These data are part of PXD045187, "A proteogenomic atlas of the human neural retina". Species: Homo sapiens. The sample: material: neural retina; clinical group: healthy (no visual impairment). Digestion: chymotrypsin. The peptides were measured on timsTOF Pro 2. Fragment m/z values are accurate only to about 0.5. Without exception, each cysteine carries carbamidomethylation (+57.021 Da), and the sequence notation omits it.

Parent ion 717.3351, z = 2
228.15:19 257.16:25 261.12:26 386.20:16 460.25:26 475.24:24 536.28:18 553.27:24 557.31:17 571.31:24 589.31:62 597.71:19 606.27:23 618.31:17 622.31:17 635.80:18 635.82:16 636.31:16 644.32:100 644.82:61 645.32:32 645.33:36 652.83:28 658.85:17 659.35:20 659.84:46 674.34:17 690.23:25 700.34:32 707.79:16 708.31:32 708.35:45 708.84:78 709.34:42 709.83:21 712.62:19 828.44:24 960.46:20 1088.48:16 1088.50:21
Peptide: DAVEREKMEAQQ
Posterior probability: 0.99
Modifications: none; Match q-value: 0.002; Protein: A-kinase anchor protein 12 (AKAP12, Q02952); Protein positions: 853-864; Specificity: one end was not made by the enzyme
What each peak is: 257.16 y(2)-H2O, 475.24 y(4), 553.27 b(5)-H2O, 571.31 b(5), 606.27 y(5), 644.32 b(11) 2+, 659.84 y(11) 2+, 700.34 b(6), 708.35 parent-H2O 2+, 828.44 b(7), 1088.50 b(9)